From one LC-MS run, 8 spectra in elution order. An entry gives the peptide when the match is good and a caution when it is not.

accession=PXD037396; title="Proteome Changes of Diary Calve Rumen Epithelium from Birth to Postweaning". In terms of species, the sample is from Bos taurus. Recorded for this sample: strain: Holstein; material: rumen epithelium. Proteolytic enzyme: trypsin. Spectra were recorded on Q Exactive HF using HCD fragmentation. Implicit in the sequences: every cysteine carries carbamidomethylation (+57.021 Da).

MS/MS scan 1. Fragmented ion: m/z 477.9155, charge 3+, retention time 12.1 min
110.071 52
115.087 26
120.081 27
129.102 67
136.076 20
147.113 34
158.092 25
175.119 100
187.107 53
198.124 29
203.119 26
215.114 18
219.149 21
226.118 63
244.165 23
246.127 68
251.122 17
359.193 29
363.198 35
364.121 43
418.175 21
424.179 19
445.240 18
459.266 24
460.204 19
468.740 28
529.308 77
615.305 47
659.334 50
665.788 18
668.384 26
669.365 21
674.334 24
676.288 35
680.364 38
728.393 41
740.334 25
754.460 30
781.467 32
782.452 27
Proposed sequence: KVETSEVDVNSPK, probability 0.90
Fragment assignments: y1-H2O at 129.102, y6 at 659.334, y1 at 147.113, b6 at 674.334, y2 at 244.165, y4 at 445.240

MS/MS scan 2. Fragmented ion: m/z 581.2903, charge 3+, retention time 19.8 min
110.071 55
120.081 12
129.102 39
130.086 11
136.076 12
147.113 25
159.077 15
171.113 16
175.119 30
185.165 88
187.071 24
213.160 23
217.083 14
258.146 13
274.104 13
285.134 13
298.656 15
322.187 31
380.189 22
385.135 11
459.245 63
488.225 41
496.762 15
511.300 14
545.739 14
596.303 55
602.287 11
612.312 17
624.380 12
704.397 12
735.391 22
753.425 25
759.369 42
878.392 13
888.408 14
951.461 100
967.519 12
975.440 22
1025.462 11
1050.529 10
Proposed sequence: IGSCTQQDVELHVQK, probability 0.99
Fragment assignments: Imm-H at 110.071, y1-H2O at 129.102, y1 at 147.113, y6 at 753.425, b2 at 171.113, y4 at 511.300, b3 at 258.146, y8 at 967.519, y5 at 624.380, y1-NH3 at 130.086

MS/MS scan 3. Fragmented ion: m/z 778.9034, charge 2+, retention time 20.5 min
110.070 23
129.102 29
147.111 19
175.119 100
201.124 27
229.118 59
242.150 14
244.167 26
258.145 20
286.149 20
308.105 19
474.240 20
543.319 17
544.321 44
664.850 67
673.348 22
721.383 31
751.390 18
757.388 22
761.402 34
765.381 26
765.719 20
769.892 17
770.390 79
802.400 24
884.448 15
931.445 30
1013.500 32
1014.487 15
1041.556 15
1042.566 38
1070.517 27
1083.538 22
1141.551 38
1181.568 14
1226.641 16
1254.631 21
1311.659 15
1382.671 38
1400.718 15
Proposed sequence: VELQREEEQLQR, probability 0.99
Fragment assignments: y1 at 175.119, prec-NH3^2+ at 770.390, y10^2+ at 664.850, b2 at 229.118, y4 at 544.321, b9 at 1141.551, b8 at 1013.500, y7 at 931.445, y8-NH3 at 1070.517, a2 at 201.124, y6 at 802.400, b10 at 1254.631, y2-NH3 at 286.149, prec-H2O^2+ at 769.892, a10 at 1226.641, b7 at 884.448, y10-NH3 at 1311.659, int LQ at 242.150

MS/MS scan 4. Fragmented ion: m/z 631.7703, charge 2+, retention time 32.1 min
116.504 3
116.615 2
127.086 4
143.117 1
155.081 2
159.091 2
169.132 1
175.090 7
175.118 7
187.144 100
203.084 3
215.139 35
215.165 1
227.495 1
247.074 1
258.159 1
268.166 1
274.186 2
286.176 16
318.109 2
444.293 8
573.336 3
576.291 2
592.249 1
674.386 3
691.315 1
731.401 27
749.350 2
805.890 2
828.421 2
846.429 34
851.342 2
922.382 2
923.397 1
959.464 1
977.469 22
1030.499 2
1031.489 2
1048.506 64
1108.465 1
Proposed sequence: GPWACVGDMNR, probability 0.90
Fragment assignments: y1 at 175.118, a2 at 127.086, y7 at 851.342, Imm-W at 159.091, y8 at 922.382, b2 at 155.081, y9 at 1108.465, y6 at 691.315, y5 at 592.249

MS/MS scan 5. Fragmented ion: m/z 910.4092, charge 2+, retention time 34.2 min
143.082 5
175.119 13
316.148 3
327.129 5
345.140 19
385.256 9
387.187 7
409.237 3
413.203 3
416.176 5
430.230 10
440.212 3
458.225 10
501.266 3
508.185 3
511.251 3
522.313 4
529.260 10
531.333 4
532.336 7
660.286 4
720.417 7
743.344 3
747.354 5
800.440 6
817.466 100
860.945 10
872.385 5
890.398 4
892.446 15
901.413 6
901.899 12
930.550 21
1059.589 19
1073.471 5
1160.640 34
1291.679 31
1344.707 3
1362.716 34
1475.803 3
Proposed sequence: RPCPFWNDINQCGR, probability 0.60
Fragment assignments: y1 at 175.119, prec-NH3^2+ at 901.899, prec-H2O^2+ at 901.413, b8 at 1073.471, y6 at 747.354, b4 at 511.251

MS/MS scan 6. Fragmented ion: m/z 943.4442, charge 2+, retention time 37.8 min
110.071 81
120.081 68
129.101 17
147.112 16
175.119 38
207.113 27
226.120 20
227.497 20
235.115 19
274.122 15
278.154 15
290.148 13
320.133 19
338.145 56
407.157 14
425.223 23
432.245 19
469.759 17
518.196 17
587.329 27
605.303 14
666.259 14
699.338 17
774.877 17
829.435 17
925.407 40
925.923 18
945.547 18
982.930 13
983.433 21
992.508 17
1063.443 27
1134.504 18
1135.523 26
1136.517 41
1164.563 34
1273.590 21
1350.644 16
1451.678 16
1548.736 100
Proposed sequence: AEHPTWGDEQLFQTAR, probability 0.90
Fragment assignments: y13 at 1548.736, Imm-H at 110.071, Imm-F at 120.081, b3 at 338.145, y1 at 175.119, y10 at 1164.563, b3-H2O at 320.133, y8 at 992.508, y13^2+ at 774.877, y12 at 1451.678, y11 at 1350.644, y5-NH3 at 605.303

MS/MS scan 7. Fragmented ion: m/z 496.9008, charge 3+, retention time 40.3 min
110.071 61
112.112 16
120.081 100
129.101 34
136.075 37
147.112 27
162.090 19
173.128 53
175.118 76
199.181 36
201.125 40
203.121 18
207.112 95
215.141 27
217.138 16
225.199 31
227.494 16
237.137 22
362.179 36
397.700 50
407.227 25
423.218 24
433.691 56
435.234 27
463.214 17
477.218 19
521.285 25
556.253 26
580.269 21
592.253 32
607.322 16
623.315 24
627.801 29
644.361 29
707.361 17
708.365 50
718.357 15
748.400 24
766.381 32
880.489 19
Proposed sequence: SFFDFHKEFER, probability 0.99
Fragment assignments: Imm-F at 120.081, a2 at 207.112, y1 at 175.118, Imm-H at 110.071, y5 at 708.365, y9^2+ at 627.801, y6^2+ at 423.218, y4 at 580.269

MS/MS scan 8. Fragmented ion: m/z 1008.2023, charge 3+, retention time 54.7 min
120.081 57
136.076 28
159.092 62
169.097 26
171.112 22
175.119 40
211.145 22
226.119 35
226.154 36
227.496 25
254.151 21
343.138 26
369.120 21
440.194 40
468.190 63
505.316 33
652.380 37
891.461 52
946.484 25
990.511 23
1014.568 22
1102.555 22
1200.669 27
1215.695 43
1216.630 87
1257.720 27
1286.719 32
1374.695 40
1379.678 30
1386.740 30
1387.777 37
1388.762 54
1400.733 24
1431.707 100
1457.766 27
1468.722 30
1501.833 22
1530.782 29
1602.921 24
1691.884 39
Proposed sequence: IMDATNILVSPLVYLYPDIPKEDAFGK, probability 0.60
Fragment assignments: y11 at 1216.630, Imm-F at 120.081, y8 at 891.461, y12 at 1379.678, Imm-Y at 136.076, y10-NH3 at 1102.555